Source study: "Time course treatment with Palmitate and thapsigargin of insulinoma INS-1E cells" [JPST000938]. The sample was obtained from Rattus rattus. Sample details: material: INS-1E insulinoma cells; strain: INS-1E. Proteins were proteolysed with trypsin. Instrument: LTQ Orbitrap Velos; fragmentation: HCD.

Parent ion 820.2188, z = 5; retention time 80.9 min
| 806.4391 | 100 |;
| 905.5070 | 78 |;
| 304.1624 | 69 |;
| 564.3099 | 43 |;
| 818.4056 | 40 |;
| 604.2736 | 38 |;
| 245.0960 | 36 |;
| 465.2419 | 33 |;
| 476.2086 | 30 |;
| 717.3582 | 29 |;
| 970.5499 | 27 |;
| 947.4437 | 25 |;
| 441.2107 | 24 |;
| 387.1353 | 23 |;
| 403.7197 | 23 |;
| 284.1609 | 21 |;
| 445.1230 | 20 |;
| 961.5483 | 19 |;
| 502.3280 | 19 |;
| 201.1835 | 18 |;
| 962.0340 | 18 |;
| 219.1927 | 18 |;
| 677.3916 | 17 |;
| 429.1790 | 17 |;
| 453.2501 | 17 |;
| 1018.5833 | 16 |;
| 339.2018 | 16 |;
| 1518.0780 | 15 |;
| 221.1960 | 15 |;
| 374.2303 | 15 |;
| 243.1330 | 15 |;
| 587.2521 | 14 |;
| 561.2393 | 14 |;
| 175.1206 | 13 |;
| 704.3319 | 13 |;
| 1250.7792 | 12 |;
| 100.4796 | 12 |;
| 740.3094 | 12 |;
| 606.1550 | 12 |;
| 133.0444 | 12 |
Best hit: [iTRAQ8plex]-C[Carbamidomethyl]VLEVISDSLSK[iTRAQ8plex]PSPM[Oxidation]PVSPEC[Carbamidomethyl]LETLQGDER (90%)
Modified residues: an iTRAQ 8-plex tag on the N-terminus, carbamidomethylation on C1, an iTRAQ 8-plex tag on K12, oxidation on M16 and carbamidomethylation on C22; Calculated monoisotopic mass: 4096.0628 Da; Precursor mass error: -1.3 ppm; Share of listed intensity explained: 75%; Neutral mass: 4096.058 Da; Residues the ladder does not order: S7-K12, P13-L23, G28-D29
Explained peaks:
* 806.4391 = b4
* 905.5070 = b5
* 304.1624 = y2
* 564.3099 = b2
* 818.4056 = y7
* 604.2736 = y5
* 245.0960 = int PM[Oxidation]
* 465.2419 = b1
* 476.2086 = y4
* 717.3582 = y6
* 970.5499 = b12(2+)
* 947.4437 = y8
* 441.2107 = int PM[Oxidation]PV
* 387.1353 = int PEC[Carbamidomethyl]
* 284.1609 = int PVS
* 961.5483 = b12-18(2+)
* 962.0340 = b12-17(2+)
* 677.3916 = b3
* 429.1790 = int PSPM[Oxidation]
* 1018.5833 = b6
* 243.1330 = int LE
* 587.2521 = y5-17
* 175.1206 = y1
* 133.0444 = imm. C(cam)